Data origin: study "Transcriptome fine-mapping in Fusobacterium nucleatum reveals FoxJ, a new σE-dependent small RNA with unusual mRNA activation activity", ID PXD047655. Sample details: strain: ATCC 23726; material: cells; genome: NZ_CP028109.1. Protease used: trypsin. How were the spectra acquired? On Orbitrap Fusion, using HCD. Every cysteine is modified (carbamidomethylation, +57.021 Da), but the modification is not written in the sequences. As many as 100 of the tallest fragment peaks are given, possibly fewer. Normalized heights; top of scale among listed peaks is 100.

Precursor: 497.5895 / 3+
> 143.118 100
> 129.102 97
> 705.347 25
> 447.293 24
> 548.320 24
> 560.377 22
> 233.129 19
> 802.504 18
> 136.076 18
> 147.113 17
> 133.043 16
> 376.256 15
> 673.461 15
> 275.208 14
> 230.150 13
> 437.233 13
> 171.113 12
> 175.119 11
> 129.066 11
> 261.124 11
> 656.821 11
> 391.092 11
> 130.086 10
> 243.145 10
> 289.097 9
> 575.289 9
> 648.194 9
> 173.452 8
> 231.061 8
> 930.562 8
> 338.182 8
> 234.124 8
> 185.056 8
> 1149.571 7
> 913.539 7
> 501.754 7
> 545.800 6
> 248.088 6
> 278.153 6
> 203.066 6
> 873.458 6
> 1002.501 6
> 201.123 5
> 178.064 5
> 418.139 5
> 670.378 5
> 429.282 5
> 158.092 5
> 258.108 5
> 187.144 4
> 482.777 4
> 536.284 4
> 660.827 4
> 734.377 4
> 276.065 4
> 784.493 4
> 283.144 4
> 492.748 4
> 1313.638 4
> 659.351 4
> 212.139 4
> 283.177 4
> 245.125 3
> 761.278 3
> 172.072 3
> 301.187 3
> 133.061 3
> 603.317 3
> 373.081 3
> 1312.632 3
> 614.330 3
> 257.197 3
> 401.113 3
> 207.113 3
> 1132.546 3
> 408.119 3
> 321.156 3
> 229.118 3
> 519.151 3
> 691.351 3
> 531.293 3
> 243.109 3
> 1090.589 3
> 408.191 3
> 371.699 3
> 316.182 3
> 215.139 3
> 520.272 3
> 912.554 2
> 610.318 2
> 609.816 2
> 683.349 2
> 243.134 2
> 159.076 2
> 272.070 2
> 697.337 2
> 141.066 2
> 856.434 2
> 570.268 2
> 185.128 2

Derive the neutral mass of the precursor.
Applying (m/z − 1.00728) × 3 yields 1489.747 Da.

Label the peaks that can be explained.
129.102	y1-H2O
130.086	y1-NH3
133.043	immonium C(cam)
143.118	a2
147.113	y1
171.113	b2
257.197	y2-H2O
275.208	y2
283.177	int ATK-H2O
301.187	int ATK
376.256	y3
391.092	int DDC
418.139	int CQE
429.282	y4-H2O
447.293	y4
519.151	int DDCQ
545.800	y9^2
560.377	y5
603.317	y10^2
660.827	y11^2
673.461	y6
784.493	y7-H2O
802.504	y7
912.554	y8-H2O
913.539	y8-NH3
930.562	y8
1090.589	y9

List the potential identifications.
GIDDCQELLATKK [0.99]

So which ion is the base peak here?
m/z 143.118 = a2; the first 2 residues (GI), charge 1+, minus CO.

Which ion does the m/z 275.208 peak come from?
The ion y2 accounts for m/z 275.208: the last 2 residues (KK), charge 1+.